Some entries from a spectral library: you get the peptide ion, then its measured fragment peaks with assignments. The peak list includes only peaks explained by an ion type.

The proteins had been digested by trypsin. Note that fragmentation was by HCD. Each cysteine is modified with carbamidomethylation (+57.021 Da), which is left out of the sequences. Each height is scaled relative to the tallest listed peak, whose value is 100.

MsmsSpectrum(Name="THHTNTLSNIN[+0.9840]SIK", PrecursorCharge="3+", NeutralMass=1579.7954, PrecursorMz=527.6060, mass_to_charge=[110.072, 129.103, 130.086, 147.113, 201.123, 202.082, 239.114, 260.197, 287.130, 296.135, 298.140, 315.166, 316.150, 337.654, 346.659, 347.229, 376.173, 380.197, 454.204, 462.256, 575.339, 591.262, 674.300, 689.383, 692.312, 758.404, 759.391, 776.415], I=[75.2, 21.6, 19.4, 27.8, 9.1, 25.6, 38.9, 15.6, 19.9, 34.0, 13.2, 9.7, 8.7, 43.0, 26.6, 57.8, 31.4, 11.3, 10.0, 89.2, 31.2, 20.2, 45.7, 26.4, 34.4, 11.4, 10.4, 100.0], annotation=["H immonium", "y1-H2O", "y1-NH3", "y1", "internal LS", "internal SN", "b2", "y2", "b5-H2O++", "b5++", "internal IN[+0.9840]S-H2O", "internal LSN", "internal IN[+0.9840]S", "b6-H2O++", "b6++", "y3", "b3", "y7-NH3++", "internal HTNT", "y4", "y5", "b5", "b6-H2O", "y6", "b6", "y7-H2O", "y7-NH3", "y7"])
Confidence: high, 99%